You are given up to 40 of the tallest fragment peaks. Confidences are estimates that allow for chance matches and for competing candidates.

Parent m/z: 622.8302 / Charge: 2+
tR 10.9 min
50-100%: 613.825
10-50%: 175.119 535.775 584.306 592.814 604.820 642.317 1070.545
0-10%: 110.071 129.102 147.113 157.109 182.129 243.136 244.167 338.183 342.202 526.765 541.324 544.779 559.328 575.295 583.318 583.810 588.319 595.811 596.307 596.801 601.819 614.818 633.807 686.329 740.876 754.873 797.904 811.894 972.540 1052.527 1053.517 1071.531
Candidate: RPVSMDRLDR
Est. probability: 90%
Modified residues: none
Elemental formula: C50H89N19O16S
Monoisotopic mass: 1243.6455 Da
Share of listed intensity explained: 53%
Protein's organism: Akkermansia muciniphila
Observed mass: 1243.646 Da
Residues whose order the peaks leave open: P2-D6, R7-D9
Assignments: precursor-H2O++ 613.825; y1 175.119; b9 1070.545; b9++ 535.775; b6 686.329; b9-NH3 1053.517; b9-H2O 1052.527; y9++ 544.779; y9-NH3 1071.531; y1-H2O 157.109; y4-H2O 541.324; b9-H2O++ 526.765; y4 559.328

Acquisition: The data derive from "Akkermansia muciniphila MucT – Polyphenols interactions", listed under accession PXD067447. Origin (species): Akkermansia muciniphila ATCC BAA-835. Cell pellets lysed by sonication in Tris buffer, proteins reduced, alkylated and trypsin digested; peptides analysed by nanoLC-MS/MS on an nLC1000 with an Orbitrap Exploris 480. The sample: strain: MucT (ATCC BAA-835); material: cells; medium: basal medium; treatment: vehicle control; time: 12 h. Proteins were proteolysed with trypsin. Instrument = Orbitrap Exploris 480; fragmentation = HCD.